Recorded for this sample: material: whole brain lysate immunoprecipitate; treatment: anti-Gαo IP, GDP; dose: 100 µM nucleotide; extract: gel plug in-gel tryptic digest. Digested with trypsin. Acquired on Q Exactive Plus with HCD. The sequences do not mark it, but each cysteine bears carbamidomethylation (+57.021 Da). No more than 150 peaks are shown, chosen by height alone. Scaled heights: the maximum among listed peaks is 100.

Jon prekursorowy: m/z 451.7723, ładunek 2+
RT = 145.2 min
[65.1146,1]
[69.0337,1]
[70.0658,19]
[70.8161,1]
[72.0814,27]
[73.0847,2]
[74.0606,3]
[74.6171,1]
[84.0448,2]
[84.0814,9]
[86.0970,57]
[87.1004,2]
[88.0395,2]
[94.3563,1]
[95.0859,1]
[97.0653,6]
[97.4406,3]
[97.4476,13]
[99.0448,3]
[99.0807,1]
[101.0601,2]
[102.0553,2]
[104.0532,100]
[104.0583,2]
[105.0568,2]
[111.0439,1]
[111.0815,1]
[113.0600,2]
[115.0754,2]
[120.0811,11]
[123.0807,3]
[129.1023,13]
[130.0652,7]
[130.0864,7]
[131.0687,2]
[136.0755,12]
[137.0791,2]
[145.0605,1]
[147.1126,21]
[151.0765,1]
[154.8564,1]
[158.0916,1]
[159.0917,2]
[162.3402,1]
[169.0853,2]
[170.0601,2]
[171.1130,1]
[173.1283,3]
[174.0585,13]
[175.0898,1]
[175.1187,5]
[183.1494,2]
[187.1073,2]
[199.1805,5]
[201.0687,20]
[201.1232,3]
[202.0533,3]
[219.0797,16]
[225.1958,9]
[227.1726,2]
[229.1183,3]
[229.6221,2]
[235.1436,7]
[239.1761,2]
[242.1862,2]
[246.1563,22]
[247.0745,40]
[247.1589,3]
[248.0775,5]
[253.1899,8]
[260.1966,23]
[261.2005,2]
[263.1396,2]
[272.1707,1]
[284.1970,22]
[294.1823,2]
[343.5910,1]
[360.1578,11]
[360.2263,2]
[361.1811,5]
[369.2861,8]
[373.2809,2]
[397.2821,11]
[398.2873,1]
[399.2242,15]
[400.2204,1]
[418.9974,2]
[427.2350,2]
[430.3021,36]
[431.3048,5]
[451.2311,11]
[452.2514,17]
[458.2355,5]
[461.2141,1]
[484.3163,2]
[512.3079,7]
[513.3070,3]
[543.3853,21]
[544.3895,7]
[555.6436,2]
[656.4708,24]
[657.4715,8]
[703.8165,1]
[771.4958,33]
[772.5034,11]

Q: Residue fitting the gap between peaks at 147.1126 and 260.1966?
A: Measured gap 113.0840 versus residue mass 113.0841: a match to leucine or isoleucine (L/I).

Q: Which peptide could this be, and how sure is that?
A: MDLIGLLK (99%)

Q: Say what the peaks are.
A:
immonium K-NH3: 84.0814
immonium L/I: 86.0970
immonium L/I M+1: 87.1004
immonium D: 88.0395
immonium M: 104.0532
immonium M M+1: 105.0568
y1-H2O: 129.1023
y1-NH3: 130.0864
y1: 147.1126
int. IG: 171.1130
int. DL-CO: 201.1232
a2: 219.0797
int. DL: 229.1183
y2-H2O: 242.1862
b2: 247.0745
b2 M+1: 248.0775
y2: 260.1966
y2 M+1: 261.2005
int. LIG: 284.1970
b3: 360.1578
y3: 373.2809
int. LIGL: 397.2821
int. LIGL M+1: 398.2873
int. DLIG: 399.2242
y4: 430.3021
y4 M+1: 431.3048
y5: 543.3853
y5 M+1: 544.3895
y6: 656.4708
y6 M+1: 657.4715
y7: 771.4958
y7 M+1: 772.5034